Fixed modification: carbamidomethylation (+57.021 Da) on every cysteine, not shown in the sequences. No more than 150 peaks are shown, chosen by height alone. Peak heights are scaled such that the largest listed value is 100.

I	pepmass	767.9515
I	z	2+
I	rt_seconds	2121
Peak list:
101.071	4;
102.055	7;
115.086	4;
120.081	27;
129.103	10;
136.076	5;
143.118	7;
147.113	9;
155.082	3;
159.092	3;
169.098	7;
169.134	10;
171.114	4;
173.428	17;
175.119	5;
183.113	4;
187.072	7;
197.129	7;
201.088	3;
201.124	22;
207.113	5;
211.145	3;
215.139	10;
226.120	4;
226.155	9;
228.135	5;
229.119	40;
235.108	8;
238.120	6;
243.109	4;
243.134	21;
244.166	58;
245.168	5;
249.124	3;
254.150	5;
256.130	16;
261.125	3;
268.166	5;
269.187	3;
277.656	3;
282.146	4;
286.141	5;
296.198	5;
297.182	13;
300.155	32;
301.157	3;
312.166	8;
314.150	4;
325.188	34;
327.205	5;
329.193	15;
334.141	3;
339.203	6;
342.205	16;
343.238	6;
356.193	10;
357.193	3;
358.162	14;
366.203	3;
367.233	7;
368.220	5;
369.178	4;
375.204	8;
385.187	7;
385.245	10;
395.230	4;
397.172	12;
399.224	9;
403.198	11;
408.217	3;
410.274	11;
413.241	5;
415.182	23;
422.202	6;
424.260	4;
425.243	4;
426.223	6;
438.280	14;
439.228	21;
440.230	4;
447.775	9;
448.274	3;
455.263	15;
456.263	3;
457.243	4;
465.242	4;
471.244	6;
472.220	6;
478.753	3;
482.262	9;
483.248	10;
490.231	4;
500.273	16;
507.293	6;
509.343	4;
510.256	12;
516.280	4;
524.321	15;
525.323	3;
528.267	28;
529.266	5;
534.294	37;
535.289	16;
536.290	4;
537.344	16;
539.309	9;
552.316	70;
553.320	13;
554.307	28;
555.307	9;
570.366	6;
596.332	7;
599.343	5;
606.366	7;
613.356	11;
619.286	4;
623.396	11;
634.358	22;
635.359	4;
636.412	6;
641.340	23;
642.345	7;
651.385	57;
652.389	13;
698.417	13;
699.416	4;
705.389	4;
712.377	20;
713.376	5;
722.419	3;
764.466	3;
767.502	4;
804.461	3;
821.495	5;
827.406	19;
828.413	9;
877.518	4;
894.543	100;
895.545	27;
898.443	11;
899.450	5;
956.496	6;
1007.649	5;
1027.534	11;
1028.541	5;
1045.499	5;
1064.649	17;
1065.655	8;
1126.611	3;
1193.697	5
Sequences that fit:
  LDLEGLPVQNLVPK | 99%
Modifications: none
Elemental formula: C70H119N17O21
Precursor error: +7.7 ppm
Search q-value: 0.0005
Neutral mass: 1533.888 Da
Residues the ladder does not order: L1-D2, P7-V8, N10-L11
Fragment matches:
* 101.071 = immonium Q
* 102.055 = immonium E
* 129.103 = y1-H2O
* 147.113 = y1
* 201.124 = a2
* 226.155 = y2-H2O
* 229.119 = b2
* 244.166 = y2
* 245.168 = y2 M+1
* 268.166 = GLP internal
* 282.146 = LEG-H2O internal
* 300.155 = LEG internal
* 301.157 = LEG internal M+1
* 325.188 = PVQ internal
* 327.205 = NLV internal
* 342.205 = b3
* 343.238 = y3
* 356.193 = QNL internal
* 357.193 = QNL internal M+1
* 358.162 = DLE internal
* 367.233 = GLPV internal
* 413.241 = LEGL internal
* 415.182 = DLEG internal
* 424.260 = NLVP internal
* 439.228 = PVQN internal
* 440.230 = PVQN internal M+1
* 447.775 = y8^2
* 448.274 = y8^2 M+1
* 455.263 = VQNL internal
* 456.263 = VQNL internal M+1
* 471.244 = b4
* 500.273 = a5
* 510.256 = b5-H2O
* 524.321 = y10-NH3^2
* 528.267 = b5
* 529.266 = b5 M+1
* 552.316 = PVQNL internal
* 553.320 = PVQNL internal M+1
* 570.366 = y5
* 613.356 = a6
* 641.340 = b6
* 642.345 = b6 M+1
* 651.385 = PVQNLV internal
* 652.389 = PVQNLV internal M+1
* 698.417 = y6
* 699.416 = y6 M+1
* 877.518 = y8-NH3
* 894.543 = y8
* 895.545 = y8 M+1
* 1064.649 = y10
* 1065.655 = y10 M+1
* 1193.697 = y11

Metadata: Derived from Arabidopsis thaliana. The sample: strain: T87 cell line; material: cultured cells; genotype: stably expressing 3xFLAG-10xHis-NRPE1 and GFP; extract: anti-FLAG affinity purified Pol V complex; medium: JPL3 medium. Enzyme: trypsin. Which instrument and fragmentation? Q Exactive and HCD.